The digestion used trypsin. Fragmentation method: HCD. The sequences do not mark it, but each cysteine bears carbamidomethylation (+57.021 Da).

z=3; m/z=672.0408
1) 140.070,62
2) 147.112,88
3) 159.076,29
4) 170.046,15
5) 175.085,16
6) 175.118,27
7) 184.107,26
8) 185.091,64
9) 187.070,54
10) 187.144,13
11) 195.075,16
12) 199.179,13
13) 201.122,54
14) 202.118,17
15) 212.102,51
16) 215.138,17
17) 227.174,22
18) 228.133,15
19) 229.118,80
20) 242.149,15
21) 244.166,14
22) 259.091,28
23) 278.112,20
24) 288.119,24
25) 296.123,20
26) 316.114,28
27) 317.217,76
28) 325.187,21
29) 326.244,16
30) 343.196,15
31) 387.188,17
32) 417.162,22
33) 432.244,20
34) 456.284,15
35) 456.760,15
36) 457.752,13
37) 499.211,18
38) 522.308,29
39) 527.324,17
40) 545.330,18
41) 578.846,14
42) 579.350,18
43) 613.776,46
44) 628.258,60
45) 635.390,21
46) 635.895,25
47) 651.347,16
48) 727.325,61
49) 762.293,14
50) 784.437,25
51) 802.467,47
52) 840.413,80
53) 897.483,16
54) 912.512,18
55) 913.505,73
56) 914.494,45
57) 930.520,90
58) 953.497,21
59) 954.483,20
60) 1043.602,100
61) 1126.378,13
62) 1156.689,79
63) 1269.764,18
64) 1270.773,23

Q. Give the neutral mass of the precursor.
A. A neutral mass of 2013.101 Da follows from (m/z − 1.00728) × 3.

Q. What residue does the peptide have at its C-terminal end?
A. It is lysine (K).

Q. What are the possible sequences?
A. QTTGEEVLLIQEKLDGIK - very strong

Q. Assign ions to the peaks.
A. y1 = 147.11 | internal TG = 159.08 | internal GE = 187.07 | internal LL-CO = 199.18 | internal EV-CO = 201.12 | a2 = 202.12 | b2-H2O = 212.10 | internal LL = 227.17 | internal EV = 229.12 | internal IQ = 242.15 | internal EE = 259.09 | internal TGE = 288.12 | internal GEE = 316.11 | y3 = 317.22 | internal VLL = 326.24 | internal TGEE = 417.16 | y4 = 432.24 | y8-H2O^2 = 456.76 | b5-H2O = 499.21 | y9^2 = 522.31 | y5-H2O = 527.32 | y5 = 545.33 | y10^2 = 578.85 | y10^2 iso1 = 579.35 | b6-H2O = 628.26 | y11^2 = 635.39 | y11^2 iso1 = 635.90 | b7-H2O = 727.33 | y7 = 802.47 | b8-H2O = 840.41 | y8-H2O = 912.51 | y8-NH3 = 913.51 | y8 = 930.52 | b9-H2O = 953.50 | b9-NH3 = 954.48 | y9 = 1043.60 | y10 = 1156.69 | y11 = 1269.76 | y11 iso1 = 1270.77

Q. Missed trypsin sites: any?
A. Cleavage was missed after K13, for a total of 1.

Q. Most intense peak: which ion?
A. m/z 1043.602 is labelled y9, which refers to the last 9 residues (IQEKLDGIK), charge 1+.

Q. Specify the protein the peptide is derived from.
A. Microtubule-actin cross-linking factor 1, isoforms 6/7 (MACF1, O94854), residues 1650 to 1667.

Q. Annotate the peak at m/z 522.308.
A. Peak at m/z 522.308, assigned y9^2: the last 9 residues (IQEKLDGIK), charge 2+.